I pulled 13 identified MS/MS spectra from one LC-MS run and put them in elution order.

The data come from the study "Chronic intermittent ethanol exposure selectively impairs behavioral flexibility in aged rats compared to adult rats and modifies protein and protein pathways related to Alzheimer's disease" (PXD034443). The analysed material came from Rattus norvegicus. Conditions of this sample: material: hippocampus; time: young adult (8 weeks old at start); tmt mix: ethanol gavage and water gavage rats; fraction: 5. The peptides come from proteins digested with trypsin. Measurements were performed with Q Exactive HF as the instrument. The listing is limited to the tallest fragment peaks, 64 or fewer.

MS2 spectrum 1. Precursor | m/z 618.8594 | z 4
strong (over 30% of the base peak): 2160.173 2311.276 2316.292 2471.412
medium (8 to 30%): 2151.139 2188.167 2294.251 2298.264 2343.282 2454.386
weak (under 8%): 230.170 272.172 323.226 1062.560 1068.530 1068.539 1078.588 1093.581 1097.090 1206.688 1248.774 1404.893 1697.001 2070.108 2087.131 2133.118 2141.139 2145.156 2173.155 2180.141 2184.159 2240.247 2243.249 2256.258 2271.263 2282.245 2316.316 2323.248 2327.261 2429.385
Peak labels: {"272.17": "y2+", "1404.89": "y7+", "1697.00": "y9+", "1068.53": "b6+"}
Assignment: [TMTpro]-GREEYEGPNK[TMTpro]K[TMTpro]PR
How sure: probable, 90%
Precursor error: +0.7 ppm
Protein: Splicing factor proline and glutamine rich (Sfpq, A0ABZ3NND6)

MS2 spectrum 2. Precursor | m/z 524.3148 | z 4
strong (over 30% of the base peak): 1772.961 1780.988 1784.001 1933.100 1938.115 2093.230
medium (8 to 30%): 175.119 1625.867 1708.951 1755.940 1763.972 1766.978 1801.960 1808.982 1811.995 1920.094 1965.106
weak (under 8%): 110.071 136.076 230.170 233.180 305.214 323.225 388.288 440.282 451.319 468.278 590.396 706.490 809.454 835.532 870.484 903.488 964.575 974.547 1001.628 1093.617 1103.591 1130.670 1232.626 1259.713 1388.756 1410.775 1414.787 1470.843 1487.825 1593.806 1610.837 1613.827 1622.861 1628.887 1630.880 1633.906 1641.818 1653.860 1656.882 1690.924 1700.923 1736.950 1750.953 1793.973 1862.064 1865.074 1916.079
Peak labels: {"175.12": "y1+", "706.49": "y3+", "835.53": "y4+", "964.58": "y5+", "1093.62": "y6+", "468.28": "b1+", "1001.63": "b3+", "1130.67": "b4+", "1259.71": "b5+", "1388.76": "b6+", "1487.83": "b7+", "590.40": "y2-NH3+", "440.28": "a1+", "136.08": "imm(Y)", "305.21": "cleaved tag"}
Assignment: [TMTpro]-YTK[TMTpro]EEEVK[TMTpro]R
How sure: probable, 90%
Precursor error: -0.1 ppm
Protein: Myotubularin-related protein 12 (Mtmr12, Q5FVM6)

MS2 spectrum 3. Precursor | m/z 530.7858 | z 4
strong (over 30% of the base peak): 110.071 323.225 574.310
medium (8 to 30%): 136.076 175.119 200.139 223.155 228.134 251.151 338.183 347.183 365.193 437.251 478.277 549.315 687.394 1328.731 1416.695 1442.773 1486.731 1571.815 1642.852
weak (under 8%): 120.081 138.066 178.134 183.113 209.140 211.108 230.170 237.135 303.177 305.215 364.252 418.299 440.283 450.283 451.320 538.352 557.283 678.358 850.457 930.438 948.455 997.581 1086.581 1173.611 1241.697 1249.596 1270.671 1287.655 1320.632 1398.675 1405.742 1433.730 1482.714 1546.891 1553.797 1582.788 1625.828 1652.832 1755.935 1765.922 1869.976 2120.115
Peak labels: {"175.12": "y1+", "338.18": "y2+", "437.25": "y3+", "574.31": "y4+", "687.39": "y5+", "850.46": "y6+", "1270.67": "b9+", "1433.73": "b10+", "557.28": "y4-NH3+", "1249.60": "y10-H2O+", "1320.63": "y11-H2O+", "1765.92": "b13-NH3+", "1405.74": "a10+", "2120.12": "prec+", "110.07": "imm(H)", "136.08": "imm(Y)", "305.22": "cleaved tag"}
Assignment: [TMTpro]-HLNLAENSSYIHVYR
How sure: probable, 90%
Precursor error: +0.3 ppm
Protein: Protein kinase C and casein kinase substrate in neurons protein 1 (Pacsin1, Q9Z0W5)

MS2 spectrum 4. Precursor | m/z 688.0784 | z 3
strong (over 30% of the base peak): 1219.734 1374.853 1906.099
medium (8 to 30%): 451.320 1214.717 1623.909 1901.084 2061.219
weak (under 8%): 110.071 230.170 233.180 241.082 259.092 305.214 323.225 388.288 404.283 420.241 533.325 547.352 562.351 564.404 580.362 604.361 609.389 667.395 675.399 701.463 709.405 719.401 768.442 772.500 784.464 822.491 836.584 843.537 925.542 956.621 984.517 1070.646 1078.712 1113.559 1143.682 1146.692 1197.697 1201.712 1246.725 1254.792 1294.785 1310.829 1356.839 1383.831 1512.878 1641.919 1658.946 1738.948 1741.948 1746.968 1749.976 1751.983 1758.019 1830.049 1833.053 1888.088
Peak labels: {"451.32": "y1+", "580.36": "y2+", "667.40": "y3+", "768.44": "y4+", "984.52": "y6+", "1113.56": "y7+", "1658.95": "y9+", "404.28": "b1+", "836.58": "b2+", "1078.71": "b4+", "1294.79": "b6+", "562.35": "y2-H2O+", "1641.92": "y9-NH3+", "305.21": "cleaved tag"}
Assignment: [TMTpro]-VK[TMTpro]IESETSEK[TMTpro]
How sure: probable, 90%
Precursor error: -0.3 ppm
Protein: MLLT3, super elongation complex subunit (Mllt3, A0A8I5ZRB6)

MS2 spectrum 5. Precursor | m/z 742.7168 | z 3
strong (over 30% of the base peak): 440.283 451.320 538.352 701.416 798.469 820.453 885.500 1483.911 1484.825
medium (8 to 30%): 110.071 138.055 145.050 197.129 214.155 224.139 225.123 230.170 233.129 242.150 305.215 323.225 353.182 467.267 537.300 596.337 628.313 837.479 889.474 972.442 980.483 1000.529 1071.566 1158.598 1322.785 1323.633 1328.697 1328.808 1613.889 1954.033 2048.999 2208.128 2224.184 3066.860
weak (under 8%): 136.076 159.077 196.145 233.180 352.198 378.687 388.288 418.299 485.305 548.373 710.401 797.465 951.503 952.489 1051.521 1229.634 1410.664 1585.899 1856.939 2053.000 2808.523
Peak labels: {"451.32": "y1+", "538.35": "y2+", "701.42": "y3+", "798.47": "y4+", "885.50": "y5+", "1000.53": "y6+", "1071.57": "y7+", "1158.60": "y8+", "1229.63": "y9+", "837.48": "b4+", "820.45": "b4-NH3+", "980.48": "b5-NH3+", "1051.52": "b6-NH3+", "1323.63": "b9-H2O+", "1410.66": "b10-H2O+", "159.08": "internal AS", "214.16": "internal LQ-CO", "242.15": "internal LQ", "136.08": "imm(Y)", "305.22": "cleaved tag"}
Assignment: [TMTpro]-QLQYC[Carbamidomethyl]ASADSPYSK[TMTpro]
How sure: secure, 99%
Precursor error: +0.1 ppm
Protein: Catenin delta 2 (Ctnnd2, F1M787)

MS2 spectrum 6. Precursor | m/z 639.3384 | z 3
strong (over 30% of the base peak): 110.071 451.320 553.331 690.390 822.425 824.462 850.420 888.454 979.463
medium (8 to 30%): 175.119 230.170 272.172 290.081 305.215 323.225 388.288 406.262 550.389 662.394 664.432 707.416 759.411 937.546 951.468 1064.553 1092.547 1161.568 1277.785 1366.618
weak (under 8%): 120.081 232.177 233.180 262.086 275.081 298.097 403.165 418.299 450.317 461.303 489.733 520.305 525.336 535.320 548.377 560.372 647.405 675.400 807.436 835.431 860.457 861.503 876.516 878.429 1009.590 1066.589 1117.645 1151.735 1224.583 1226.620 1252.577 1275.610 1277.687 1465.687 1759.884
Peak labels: {"451.32": "y1+", "550.39": "y2+", "664.43": "y3+", "824.46": "y4+", "937.55": "y5+", "1066.59": "y6+", "1226.62": "y7+", "406.26": "b1+", "553.33": "b2+", "690.39": "b3+", "850.42": "b4+", "979.46": "b5+", "1092.55": "b6+", "1252.58": "b7+", "1366.62": "b8+", "1465.69": "b9+", "647.41": "y3-NH3+", "807.44": "y4-NH3+", "535.32": "b2-H2O+", "525.34": "a2+", "662.39": "a3+", "822.43": "a4+", "951.47": "a5+", "1064.55": "a6+", "1224.58": "a7+", "262.09": "internal C[Carbamidomethyl]E-CO", "275.08": "internal C[Carbamidomethyl]N", "290.08": "internal C[Carbamidomethyl]E", "298.10": "internal HC[Carbamidomethyl]", "403.17": "internal C[Carbamidomethyl]EI", "110.07": "imm(H)", "120.08": "imm(F)", "305.22": "cleaved tag"}
Assignment: [TMTpro]-TFHC[Carbamidomethyl]EIC[Carbamidomethyl]NVK[TMTpro]
How sure: secure, 99%
Precursor error: -0.4 ppm
Protein: Zfp385a protein (Zfp385a, B2RYC6)

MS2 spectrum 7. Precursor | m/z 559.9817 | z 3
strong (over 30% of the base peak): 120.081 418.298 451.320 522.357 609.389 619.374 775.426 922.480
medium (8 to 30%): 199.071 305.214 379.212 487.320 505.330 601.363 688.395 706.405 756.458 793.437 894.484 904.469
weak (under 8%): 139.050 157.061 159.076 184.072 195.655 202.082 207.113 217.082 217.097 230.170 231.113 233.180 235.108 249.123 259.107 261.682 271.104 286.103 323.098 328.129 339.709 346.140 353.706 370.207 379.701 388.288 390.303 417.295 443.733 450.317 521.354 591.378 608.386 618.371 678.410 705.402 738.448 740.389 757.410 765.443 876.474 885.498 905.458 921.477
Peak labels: {"451.32": "y1+", "522.36": "y2+", "261.68": "y2++", "609.39": "y3+", "756.46": "y4+", "885.50": "y5+", "418.30": "b1+", "505.33": "b2+", "619.37": "b3+", "706.41": "b4+", "793.44": "b5+", "922.48": "b6+", "738.45": "y4-H2O+", "487.32": "b2-H2O+", "601.36": "b3-H2O+", "688.40": "b4-H2O+", "775.43": "b5-H2O+", "904.47": "b6-H2O+", "905.46": "b6-NH3+", "390.30": "a1+", "591.38": "a3+", "678.41": "a4+", "765.44": "a5+", "894.48": "a6+", "159.08": "internal SA", "184.07": "internal SN-H2O", "199.07": "internal SE-H2O", "202.08": "internal SN", "207.11": "internal FS-CO", "217.08": "internal SE", "217.10": "internal FS-H2O", "235.11": "internal FS", "120.08": "imm(F)", "305.21": "cleaved tag"}
Assignment: [TMTpro]-ISNSSEFSAK[TMTpro]
How sure: secure, 99%
Precursor error: +0.1 ppm
Protein: Pleckstrin and Sec7 domain containing 3 (Psd3, D4A404)

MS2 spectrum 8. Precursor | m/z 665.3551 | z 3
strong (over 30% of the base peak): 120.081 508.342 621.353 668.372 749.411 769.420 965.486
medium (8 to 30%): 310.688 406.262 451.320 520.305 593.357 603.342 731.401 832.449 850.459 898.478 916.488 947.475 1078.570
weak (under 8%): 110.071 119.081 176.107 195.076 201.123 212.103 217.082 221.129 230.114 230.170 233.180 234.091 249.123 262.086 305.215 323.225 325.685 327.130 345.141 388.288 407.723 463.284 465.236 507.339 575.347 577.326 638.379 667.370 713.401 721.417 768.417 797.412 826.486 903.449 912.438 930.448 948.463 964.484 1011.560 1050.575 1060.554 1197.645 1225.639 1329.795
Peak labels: {"451.32": "y1+", "508.34": "y2+", "668.37": "y3+", "769.42": "y4+", "916.49": "y5+", "406.26": "b1+", "463.28": "b2+", "520.31": "b3+", "621.35": "b4+", "749.41": "b5+", "850.46": "b6+", "965.49": "b7+", "1078.57": "b8+", "1225.64": "b9+", "898.48": "y5-H2O+", "1011.56": "y6-H2O+", "603.34": "b4-H2O+", "731.40": "b5-H2O+", "832.45": "b6-H2O+", "947.48": "b7-H2O+", "948.46": "b7-NH3+", "1060.55": "b8-H2O+", "593.36": "a4+", "721.42": "a5+", "1050.58": "a8+", "1197.65": "a9+", "212.10": "internal TQ-H2O", "217.08": "internal TD", "221.13": "internal FT-CO", "230.11": "internal TQ", "234.09": "internal TC[Carbamidomethyl]-CO", "249.12": "internal FT", "262.09": "internal TC[Carbamidomethyl]", "327.13": "internal QTD-H2O", "345.14": "internal QTD", "120.08": "imm(F)", "305.22": "cleaved tag"}
Assignment: [TMTpro]-TGGTQTDLFTC[Carbamidomethyl]GK[TMTpro]
How sure: secure, 99%
Precursor error: -0.1 ppm
Protein: Transcription elongation factor A protein 1 (Tcea1, Q4KLL0)

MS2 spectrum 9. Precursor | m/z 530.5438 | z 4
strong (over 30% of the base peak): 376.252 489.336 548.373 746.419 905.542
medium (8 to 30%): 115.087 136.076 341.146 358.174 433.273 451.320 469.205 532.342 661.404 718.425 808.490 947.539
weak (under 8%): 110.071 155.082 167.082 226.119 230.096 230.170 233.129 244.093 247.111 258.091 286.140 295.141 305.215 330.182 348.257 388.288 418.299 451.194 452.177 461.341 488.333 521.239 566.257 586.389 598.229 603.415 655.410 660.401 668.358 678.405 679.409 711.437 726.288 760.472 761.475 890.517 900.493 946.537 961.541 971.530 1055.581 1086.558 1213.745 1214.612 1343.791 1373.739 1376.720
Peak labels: {"451.32": "y1+", "548.37": "y2+", "711.44": "y3+", "808.49": "y4+", "905.54": "y5+", "1373.74": "y10+", "376.25": "b1+", "489.34": "b2+", "586.39": "b3+", "746.42": "b4+", "900.49": "b6+", "971.53": "b7+", "1086.56": "b8+", "1214.61": "b9+", "348.26": "a1+", "461.34": "a2+", "718.43": "a4+", "155.08": "internal PG", "226.12": "internal QP", "230.10": "internal PC[Carbamidomethyl]-CO", "244.09": "internal DQ", "258.09": "internal PC[Carbamidomethyl]", "341.15": "internal DQP", "358.17": "internal PPY", "469.21": "internal PGADQ", "566.26": "internal PGADQP", "598.23": "internal PC[Carbamidomethyl]PGAD", "136.08": "imm(Y)", "305.22": "cleaved tag"}
Assignment: [TMTpro]-ALPC[Carbamidomethyl]PGADQPPYPK[TMTpro]
How sure: secure, 99%
Precursor error: +1.5 ppm

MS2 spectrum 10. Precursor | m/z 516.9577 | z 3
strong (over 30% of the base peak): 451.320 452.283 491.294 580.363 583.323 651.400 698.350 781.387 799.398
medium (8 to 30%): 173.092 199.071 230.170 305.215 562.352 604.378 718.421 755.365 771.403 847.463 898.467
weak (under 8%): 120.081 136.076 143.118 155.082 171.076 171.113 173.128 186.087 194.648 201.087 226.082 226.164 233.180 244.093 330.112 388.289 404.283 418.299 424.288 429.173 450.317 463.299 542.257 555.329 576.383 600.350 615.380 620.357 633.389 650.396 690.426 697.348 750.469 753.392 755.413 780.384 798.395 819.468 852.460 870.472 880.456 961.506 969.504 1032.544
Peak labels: {"451.32": "y1+", "226.16": "y1++", "580.36": "y2+", "651.40": "y3+", "750.47": "y4+", "452.28": "b1+", "583.32": "b2+", "698.35": "b3+", "799.40": "b4+", "898.47": "b5+", "969.50": "b6+", "562.35": "y2-H2O+", "633.39": "y3-H2O+", "781.39": "b4-H2O+", "880.46": "b5-H2O+", "424.29": "a1+", "555.33": "a2+", "771.40": "a4+", "870.47": "a5+", "143.12": "internal VA-CO", "171.11": "internal VA", "173.09": "internal AE-CO", "201.09": "internal AE", "120.08": "imm(F)", "305.22": "cleaved tag"}
Assignment: [TMTpro]-FMDTVAEK[TMTpro]
How sure: secure, 99%
Precursor error: -0.1 ppm

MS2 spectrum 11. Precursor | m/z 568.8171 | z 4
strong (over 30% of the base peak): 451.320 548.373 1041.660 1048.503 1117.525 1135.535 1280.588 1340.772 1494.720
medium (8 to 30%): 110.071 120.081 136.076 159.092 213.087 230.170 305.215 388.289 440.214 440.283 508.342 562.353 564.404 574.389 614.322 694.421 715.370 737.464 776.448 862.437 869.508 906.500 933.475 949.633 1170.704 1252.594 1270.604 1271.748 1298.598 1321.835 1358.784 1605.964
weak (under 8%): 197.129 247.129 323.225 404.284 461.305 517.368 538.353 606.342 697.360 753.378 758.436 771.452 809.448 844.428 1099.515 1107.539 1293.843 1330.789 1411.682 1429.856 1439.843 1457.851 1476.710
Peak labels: {"451.32": "y1+", "548.37": "y2+", "614.32": "b3+", "715.37": "b4+", "862.44": "b5+", "933.48": "b6+", "1048.50": "b7+", "1135.54": "b8+", "1298.60": "b9+", "1411.68": "b10+", "697.36": "b4-H2O+", "844.43": "b5-H2O+", "1117.53": "b8-H2O+", "1280.59": "b9-H2O+", "1494.72": "b11-H2O+", "1107.54": "a8+", "1270.60": "a9+", "110.07": "imm(H)", "120.08": "imm(F)", "136.08": "imm(Y)", "305.22": "cleaved tag"}
Assignment: [TMTpro]-GDHTFADSYITVLPK[TMTpro]
How sure: secure, 99%
Precursor error: -0.1 ppm
Protein: Phosphatidylinositol transfer protein, membrane-associated 2 (Pitpnm2, A0A8I6AUE0)

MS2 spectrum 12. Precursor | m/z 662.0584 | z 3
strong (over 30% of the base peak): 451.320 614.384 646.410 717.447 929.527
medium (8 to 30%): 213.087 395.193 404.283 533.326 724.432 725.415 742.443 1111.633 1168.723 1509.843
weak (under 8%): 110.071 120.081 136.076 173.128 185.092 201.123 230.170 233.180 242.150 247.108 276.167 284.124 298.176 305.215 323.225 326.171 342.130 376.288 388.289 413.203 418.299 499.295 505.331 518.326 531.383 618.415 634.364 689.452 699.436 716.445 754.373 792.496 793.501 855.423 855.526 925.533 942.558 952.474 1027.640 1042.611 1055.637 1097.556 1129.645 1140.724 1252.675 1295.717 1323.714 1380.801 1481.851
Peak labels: {"451.32": "y1+", "614.38": "y2+", "742.44": "y3+", "855.53": "y4+", "942.56": "y5+", "1055.64": "y6+", "634.36": "y8++", "404.28": "b1+", "533.33": "b2+", "646.41": "b3+", "717.45": "b4+", "929.53": "b6+", "1042.61": "b7+", "1129.65": "b8+", "724.43": "y3-H2O+", "725.42": "y3-NH3+", "925.53": "y5-NH3+", "699.44": "b4-H2O+", "1111.63": "b8-H2O+", "376.29": "a1+", "505.33": "a2+", "618.42": "a3+", "689.45": "a4+", "173.13": "internal IS-CO", "185.09": "internal PD-CO", "201.12": "internal IS", "213.09": "internal PD", "242.15": "internal LQ", "284.12": "internal APD", "326.17": "internal PDI", "413.20": "internal PDIS", "136.08": "imm(Y)", "305.22": "cleaved tag"}
Assignment: [TMTpro]-VELAPDISLQYK[TMTpro]
How sure: secure, 99%
Precursor error: -0.2 ppm
Protein: Synaptotagmin-like protein 5 (Sytl5, Q812E4)

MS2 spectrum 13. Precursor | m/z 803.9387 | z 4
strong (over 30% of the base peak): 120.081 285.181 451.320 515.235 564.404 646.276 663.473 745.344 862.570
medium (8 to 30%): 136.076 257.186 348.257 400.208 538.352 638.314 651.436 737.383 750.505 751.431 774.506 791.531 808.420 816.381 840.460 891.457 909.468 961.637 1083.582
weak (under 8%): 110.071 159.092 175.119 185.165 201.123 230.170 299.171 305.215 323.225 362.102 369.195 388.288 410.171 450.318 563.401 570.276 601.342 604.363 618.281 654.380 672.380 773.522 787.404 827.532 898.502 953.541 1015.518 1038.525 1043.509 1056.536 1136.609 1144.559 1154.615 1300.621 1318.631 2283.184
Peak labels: {"451.32": "y1+", "538.35": "y2+", "651.44": "y3+", "750.51": "y4+", "638.31": "b3+", "737.38": "b4+", "808.42": "b5+", "909.47": "b6+", "1056.54": "b7+", "1318.63": "b9+", "891.46": "b6-H2O+", "1038.53": "b7-H2O+", "1300.62": "b9-H2O+", "410.17": "internal FFD", "120.08": "imm(F)", "136.08": "imm(Y)", "305.22": "cleaved tag"}
Assignment: [TMTpro]-DAM[Oxidation]VATFFDIYEDGILDIIVLSK[TMTpro]
How sure: probable, 90%
Precursor error: +1.0 ppm
Protein: Integrin alpha FG-GAP repeat containing 1 (Itfg1, A6KDC8)